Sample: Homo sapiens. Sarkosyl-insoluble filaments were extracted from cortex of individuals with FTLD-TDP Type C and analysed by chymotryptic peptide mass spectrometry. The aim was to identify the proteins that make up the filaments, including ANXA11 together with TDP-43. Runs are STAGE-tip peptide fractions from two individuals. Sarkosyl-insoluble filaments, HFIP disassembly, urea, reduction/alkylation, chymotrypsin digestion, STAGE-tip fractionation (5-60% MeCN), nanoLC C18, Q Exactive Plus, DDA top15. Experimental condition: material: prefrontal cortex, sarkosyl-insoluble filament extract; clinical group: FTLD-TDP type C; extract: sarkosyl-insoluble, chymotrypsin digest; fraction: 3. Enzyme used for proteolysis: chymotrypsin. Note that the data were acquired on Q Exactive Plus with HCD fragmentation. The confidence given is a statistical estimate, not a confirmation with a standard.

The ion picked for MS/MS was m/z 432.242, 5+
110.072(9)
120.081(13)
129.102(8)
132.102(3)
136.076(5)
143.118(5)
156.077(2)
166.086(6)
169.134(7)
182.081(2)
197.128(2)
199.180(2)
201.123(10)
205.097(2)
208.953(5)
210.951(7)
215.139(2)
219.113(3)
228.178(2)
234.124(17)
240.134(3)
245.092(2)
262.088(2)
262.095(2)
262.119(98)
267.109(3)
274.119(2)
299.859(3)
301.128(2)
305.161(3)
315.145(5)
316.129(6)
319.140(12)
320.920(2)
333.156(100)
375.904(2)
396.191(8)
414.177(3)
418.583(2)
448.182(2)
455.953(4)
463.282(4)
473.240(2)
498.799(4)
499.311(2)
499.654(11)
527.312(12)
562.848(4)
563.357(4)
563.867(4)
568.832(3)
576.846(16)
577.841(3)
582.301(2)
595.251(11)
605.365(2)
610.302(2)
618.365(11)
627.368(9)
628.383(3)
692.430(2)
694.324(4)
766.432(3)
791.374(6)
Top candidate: IRAKKDNVAGVTLPVFEHY
Estimated confidence: 99%
Mods: none | Calculated mass: 2156.1742 Da | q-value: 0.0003 | Source protein: V-type proton ATPase subunit D (ATP6V1D, Q9Y5K8) | Location: 94-112 | Protein's organism: Homo sapiens | Observed mass: 2156.174 Da | Peptide ends: one end was not made by the enzyme | Stretches of unproven order: I1-V8
Fragment assignments: 182.08 = y1 | 319.14 = y2 | 448.18 = y3 | 595.25 = y4 | 694.32 = y5 | 791.37 = y6 | 396.19 = y6^2 | 463.28 = b8^2 | 498.80 = b9^2 | 527.31 = b10^2 | 576.85 = b11^2 | 627.37 = b12^2 | 418.58 = b12^3 | 301.13 = y2-H2O | 618.37 = b12-H2O^2 | 414.18 = internal FEH | 473.24 = internal PVFE | 610.30 = internal PVFEH | 110.07 = immonium H | 120.08 = immonium F | 136.08 = immonium Y